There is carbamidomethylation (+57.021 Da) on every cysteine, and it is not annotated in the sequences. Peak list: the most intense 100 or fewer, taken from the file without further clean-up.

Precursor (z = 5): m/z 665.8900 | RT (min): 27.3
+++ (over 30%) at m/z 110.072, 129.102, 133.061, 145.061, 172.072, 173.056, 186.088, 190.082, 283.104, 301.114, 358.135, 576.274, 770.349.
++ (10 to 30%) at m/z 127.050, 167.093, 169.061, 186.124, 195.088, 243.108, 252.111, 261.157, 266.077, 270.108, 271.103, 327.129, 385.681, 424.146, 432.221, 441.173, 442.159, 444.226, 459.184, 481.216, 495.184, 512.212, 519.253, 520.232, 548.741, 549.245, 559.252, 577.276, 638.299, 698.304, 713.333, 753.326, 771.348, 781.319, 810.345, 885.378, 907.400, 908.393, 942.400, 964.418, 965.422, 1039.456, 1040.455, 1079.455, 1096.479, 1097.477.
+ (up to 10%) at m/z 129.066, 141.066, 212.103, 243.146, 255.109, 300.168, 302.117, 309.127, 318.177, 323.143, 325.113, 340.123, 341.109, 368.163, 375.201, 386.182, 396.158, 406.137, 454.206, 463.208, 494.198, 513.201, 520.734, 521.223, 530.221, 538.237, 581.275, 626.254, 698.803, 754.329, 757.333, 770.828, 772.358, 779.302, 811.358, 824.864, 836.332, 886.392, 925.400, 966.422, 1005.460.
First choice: DGQGTAGGHGSGGGQRPGGGHGSGGGQGPGDGHGSGGGKN as its M+1 isotope (prob. 0.85)
Modified residues: none | Elemental formula: C127H194N54O53 | Share of listed intensity explained: 68% | Bond coverage: 21 of 39 | Protein: Insulin receptor substrate 4 (IRS4, O14654) | Order not fixed by the main ion series: D1-G2, G7-H9, G10-G20, H21-S23, G24-Q27
Peak assignments: b2 at 173.056, y1 at 133.061, y7 at 576.274, imm H at 110.072, b3 at 301.114, a2 at 145.061, b3-H2O at 283.104, int. GGG at 172.072, int. GQ at 186.088, y9 at 770.349, b4 at 358.135, y13 at 1096.479, y12 at 1039.456, int. GH at 195.088, y12^2 at 520.232, y13^2 at 548.741, y6 at 519.253, int. GK at 186.124, y7 iso1 at 577.276, b6-H2O at 512.212, b5-H2O at 441.173, y13 iso1 at 1097.477, y9^2 at 385.681, int. GPGD at 327.129, y9-NH3 at 753.326, y5 at 432.221, y9 iso1 at 771.348, b5-NH3 at 442.159, int. PGD at 270.108, int. GGH at 252.111, y2 at 261.157, y12 iso1 at 1040.455, y11 at 942.400, y8 at 713.333, y10 at 885.378, y13^2 iso1 at 549.245, y17^2 at 698.304, int. GQG at 243.108, b9 at 781.319, y13-NH3 at 1079.455, int. GH-CO at 167.093, y7-NH3 at 559.252, b5 at 459.184, b3 iso1 at 302.117, int. PGG at 212.103, y12^2 iso1 at 520.734, b4-H2O at 340.123, y3 at 318.177, y4 at 375.201, int. AG at 129.066, b20^2 at 824.864, b4-NH3 at 341.109, int. PGGGHG at 463.208, y9^2 iso1 at 386.182, y17^2 iso1 at 698.803, y9 iso2 at 772.358, b6 at 530.221, b8-H2O at 626.254, y9-NH3 iso1 at 754.329, y2-H2O at 243.146, y3-H2O at 300.168

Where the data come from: Derived from Homo sapiens. Experimental condition: strain: HEK293T; material: cells; method: Q Exactive, data-dependent MS/MS. How were the ions fragmented? By HCD.